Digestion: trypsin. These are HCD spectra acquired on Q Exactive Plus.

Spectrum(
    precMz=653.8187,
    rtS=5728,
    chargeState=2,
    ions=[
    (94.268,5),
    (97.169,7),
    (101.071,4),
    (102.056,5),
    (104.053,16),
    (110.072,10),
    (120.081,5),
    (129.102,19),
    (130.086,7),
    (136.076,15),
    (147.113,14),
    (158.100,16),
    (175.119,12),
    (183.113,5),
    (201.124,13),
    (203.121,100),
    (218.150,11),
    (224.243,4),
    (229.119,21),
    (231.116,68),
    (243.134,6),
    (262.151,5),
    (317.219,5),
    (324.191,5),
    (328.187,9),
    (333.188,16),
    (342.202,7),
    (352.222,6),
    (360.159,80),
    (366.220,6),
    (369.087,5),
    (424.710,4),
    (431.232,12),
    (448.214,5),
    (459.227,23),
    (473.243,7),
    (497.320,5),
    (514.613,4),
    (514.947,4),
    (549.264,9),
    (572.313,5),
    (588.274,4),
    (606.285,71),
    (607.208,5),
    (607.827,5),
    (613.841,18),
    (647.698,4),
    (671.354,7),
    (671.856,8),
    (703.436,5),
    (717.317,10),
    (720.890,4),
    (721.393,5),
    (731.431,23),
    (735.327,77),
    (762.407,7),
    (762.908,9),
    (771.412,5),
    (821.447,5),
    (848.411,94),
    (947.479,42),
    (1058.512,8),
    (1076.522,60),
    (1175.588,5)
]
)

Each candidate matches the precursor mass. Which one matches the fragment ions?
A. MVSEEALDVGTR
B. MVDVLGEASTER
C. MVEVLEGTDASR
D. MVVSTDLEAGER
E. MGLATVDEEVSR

It is C, MVEVLEGTDASR. For the b and y ions, the match counts are 5 for A, 4 for B, 16 for C, 4 for D and 3 for E.

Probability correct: 0.99
Peak assignments: 102.056 is immonium E; 104.053 is immonium M; 175.119 is y1; 201.124 is int VE-CO; 203.121 is a2; 229.119 is int VE; 231.116 is b2; 243.134 is int LE; 262.151 is y2; 324.191 is int EVL-H2O; 328.187 is int VEV; 333.188 is y3; 342.202 is int EVL; 360.159 is b3; 424.710 is y8²⁺; 431.232 is a4; 448.214 is y4; 459.227 is b4; 549.264 is y5; 572.313 is b5; 588.274 is y6-H2O; 606.285 is y6; 717.317 is y7-H2O; 735.327 is y7; 848.411 is y8; 947.479 is y9; 1058.512 is y10-H2O; 1076.522 is y10; 1175.588 is y11